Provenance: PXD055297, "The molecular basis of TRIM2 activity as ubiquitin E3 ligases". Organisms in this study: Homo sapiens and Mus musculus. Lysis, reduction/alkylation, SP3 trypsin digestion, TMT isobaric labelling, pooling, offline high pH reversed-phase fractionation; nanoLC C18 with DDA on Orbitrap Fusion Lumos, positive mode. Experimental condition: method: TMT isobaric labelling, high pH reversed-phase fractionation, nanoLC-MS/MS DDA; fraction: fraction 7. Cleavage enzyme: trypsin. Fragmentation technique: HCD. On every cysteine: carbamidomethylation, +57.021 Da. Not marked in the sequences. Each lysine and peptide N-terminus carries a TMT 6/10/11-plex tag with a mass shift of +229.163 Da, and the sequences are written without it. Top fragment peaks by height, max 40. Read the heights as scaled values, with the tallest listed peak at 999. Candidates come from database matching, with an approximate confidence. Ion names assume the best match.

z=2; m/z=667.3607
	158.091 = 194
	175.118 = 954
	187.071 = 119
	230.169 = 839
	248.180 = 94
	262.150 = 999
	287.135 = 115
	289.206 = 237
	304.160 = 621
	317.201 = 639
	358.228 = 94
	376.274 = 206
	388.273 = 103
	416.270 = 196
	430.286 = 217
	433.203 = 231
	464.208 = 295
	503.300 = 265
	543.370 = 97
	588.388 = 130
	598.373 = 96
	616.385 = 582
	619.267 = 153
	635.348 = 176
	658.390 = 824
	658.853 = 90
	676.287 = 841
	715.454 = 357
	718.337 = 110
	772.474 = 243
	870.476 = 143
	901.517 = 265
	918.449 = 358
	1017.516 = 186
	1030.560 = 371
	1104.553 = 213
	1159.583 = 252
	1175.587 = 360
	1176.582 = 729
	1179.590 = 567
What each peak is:
  175.118 y1
  304.160 y2
  433.203 y3
  619.267 y5
  718.337 y6
  918.449 y8
  1017.516 y9
  317.201 b1
  416.270 b2
  503.300 b3
  616.385 b4
  715.454 b5
  772.474 b6
  901.517 b7
  1030.560 b8
  158.091 y1-NH3
  287.135 y2-NH3
  598.373 b4-H2O
  289.206 a1
  388.273 a2
  588.388 a4
  658.853 parent-NH3^2
  187.071 internal GE
  230.169 cleaved tag
Peptide matches:
1) SVSLVGEEER [99%]
Modified residues: only the fixed ones | Calculated monoisotopic mass: 1332.7088 Da | Intensity explained: 55% | Backbone bonds with an ion: 9 of 9 | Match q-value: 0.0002 | From protein: Probable ATP-dependent RNA helicase DDX27 (Ddx27, Q921N6) | Location: 529-538 | Species: Mus musculus